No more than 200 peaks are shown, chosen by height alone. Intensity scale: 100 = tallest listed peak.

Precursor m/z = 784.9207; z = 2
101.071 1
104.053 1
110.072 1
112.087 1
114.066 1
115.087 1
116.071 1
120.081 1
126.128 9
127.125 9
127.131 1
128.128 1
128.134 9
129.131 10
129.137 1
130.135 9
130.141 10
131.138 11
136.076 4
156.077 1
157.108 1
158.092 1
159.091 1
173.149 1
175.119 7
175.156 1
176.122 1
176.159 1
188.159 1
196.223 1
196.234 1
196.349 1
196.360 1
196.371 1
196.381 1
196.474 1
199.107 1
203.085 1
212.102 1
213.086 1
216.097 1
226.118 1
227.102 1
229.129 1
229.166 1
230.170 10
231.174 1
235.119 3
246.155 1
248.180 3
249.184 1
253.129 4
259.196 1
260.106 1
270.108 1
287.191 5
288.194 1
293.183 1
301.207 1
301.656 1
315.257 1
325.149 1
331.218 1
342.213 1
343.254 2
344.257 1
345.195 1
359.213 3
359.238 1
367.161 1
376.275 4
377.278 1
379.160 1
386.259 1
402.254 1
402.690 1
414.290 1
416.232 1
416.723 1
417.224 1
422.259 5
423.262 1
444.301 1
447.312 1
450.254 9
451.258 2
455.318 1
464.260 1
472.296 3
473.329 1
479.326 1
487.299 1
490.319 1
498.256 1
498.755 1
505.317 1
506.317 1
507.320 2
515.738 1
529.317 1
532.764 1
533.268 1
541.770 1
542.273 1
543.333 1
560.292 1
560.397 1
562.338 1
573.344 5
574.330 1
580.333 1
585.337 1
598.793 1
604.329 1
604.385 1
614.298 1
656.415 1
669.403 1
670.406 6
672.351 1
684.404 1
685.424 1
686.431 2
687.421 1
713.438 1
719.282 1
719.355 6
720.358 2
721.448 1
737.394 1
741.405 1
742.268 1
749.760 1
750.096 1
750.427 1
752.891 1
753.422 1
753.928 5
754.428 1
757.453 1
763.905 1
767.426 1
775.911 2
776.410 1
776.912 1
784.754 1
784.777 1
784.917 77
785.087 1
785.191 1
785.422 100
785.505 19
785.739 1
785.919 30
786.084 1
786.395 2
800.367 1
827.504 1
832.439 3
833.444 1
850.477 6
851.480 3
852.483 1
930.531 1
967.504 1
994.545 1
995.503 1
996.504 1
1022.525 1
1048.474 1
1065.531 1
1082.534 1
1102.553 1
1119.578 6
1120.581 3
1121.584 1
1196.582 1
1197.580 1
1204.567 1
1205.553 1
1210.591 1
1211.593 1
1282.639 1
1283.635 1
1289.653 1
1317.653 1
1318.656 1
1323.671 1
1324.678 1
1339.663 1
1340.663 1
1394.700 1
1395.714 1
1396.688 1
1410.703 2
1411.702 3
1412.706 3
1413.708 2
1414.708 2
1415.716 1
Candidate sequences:
1) (tmt)-GYPGDLYSQLAR - secure
Modified residues: a TMT 6/10/11-plex tag on the N-terminus
Calculated monoisotopic mass: 1567.8197 Da
Precursor mass error: +4.5 ppm
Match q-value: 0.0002
From protein: V-type ATP synthase beta chain (atpB, A0A6P1ZFP9)
Location: 261-272
Precursor neutral mass: 1567.827 Da
Residues whose order the peaks leave open: none
Fragment annotation: immonium Q 101.071, immonium R-NH3 112.087, reporter 126.128, reporter 127.125, reporter 127.131, reporter 128.128, reporter 128.134, reporter 129.131, reporter 129.137, reporter 130.135, reporter 130.141, reporter 131.138, immonium Y 136.076, y(1)-H2O 157.108, y(1)-NH3 158.092, y(1) 175.119, y(1) iso1 176.122, y(2)-NH3 229.129, cleaved tag 230.170, cleaved tag iso1 231.174, y(2) 246.155, a(1) 259.196, internal-PGD 270.108, b(1) 287.191, b(1) iso1 288.194, y(3)-NH3 342.213, y(3) 359.238, internal-YSQ 379.160, a(2) 422.259, a(2) iso1 423.262, b(2) 450.254, b(2) iso1 451.258, y(4) 487.299, y(10) 2+ 560.292, y(5) 574.330, b(4) 604.329, b(5) 719.355, b(5) iso1 720.358, y(6) 737.394, prec-H2O 2+ 775.911, prec-H2O 2+ iso1 776.410, prec-H2O 2+ iso2 776.912, prec 2+ 784.917, prec 2+ iso1 785.422, prec 2+ iso2 785.919, b(6) 832.439, b(6) iso1 833.444, y(7) 850.477, y(7) iso1 851.480, y(7) iso2 852.483, a(7) 967.504, b(7) 995.503, b(7) iso1 996.504, y(9) 1022.525, b(8) 1082.534, y(10)-NH3 1102.553, y(10) 1119.578, y(10) iso1 1120.581, y(10) iso2 1121.584, b(9) 1210.591, b(9) iso1 1211.593, y(11) 1282.639, y(11) iso1 1283.635, b(10) 1323.671, b(10) iso1 1324.678

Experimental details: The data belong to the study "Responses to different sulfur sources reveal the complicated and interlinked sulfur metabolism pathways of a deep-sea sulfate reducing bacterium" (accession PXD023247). Organism of origin: Oceanidesulfovibrio marinus. Sample details: run type: fraction series; strain: CS1; material: cells. The proteins had been digested by trypsin. Acquisition: HCD on Q Exactive Plus.